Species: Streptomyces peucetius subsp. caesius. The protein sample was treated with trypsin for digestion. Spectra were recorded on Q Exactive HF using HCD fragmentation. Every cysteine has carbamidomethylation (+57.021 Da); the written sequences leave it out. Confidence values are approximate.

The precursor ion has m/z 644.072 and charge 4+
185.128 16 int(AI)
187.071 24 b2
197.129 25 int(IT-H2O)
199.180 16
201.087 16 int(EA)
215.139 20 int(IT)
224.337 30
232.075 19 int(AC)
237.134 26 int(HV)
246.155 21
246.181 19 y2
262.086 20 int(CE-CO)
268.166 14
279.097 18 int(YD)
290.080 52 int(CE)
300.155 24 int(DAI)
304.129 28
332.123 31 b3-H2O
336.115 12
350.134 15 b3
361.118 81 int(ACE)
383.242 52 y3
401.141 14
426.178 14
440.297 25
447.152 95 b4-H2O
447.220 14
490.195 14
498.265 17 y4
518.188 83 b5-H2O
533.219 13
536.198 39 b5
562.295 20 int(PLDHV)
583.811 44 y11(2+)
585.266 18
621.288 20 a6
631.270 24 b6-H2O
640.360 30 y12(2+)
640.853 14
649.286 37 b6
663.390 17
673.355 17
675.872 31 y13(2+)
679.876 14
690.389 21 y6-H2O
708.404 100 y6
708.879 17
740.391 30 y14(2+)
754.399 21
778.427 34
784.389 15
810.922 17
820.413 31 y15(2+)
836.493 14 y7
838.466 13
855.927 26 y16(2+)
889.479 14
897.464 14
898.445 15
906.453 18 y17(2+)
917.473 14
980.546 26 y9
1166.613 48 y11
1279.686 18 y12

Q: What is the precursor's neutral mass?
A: 2572.259 Da, i.e. (m/z − 1.00728) × 4.

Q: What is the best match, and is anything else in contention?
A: EGYDAIITACEALGEGSKPLDHVK - 99%

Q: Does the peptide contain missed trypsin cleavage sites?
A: No site was missed.

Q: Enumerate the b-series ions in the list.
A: b2, b3, b5 and b6.

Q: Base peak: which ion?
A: That's y6 at m/z 708.404, in other words the last 6 residues (PLDHVK), charge 1+.